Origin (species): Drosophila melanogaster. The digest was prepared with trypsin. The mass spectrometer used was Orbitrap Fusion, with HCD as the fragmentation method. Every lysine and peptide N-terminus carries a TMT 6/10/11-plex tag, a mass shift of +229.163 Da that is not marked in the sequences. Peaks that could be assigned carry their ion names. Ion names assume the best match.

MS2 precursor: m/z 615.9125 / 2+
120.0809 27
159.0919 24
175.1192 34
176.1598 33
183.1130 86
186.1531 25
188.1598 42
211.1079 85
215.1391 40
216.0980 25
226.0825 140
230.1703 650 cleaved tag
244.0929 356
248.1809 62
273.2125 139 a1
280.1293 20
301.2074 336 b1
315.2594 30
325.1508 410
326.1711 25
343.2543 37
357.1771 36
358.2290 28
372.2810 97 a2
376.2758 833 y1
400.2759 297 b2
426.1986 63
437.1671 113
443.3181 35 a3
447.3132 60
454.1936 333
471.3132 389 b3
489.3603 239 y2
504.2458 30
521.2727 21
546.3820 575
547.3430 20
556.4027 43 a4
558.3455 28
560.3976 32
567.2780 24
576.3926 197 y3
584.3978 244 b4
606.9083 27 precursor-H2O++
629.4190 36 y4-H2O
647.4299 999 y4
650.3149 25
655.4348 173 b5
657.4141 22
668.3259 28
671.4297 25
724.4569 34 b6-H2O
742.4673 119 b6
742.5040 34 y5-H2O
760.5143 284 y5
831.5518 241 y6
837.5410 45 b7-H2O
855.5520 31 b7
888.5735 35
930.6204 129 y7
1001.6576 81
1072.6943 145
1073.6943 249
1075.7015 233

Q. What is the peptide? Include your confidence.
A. AVAIASLK (99%)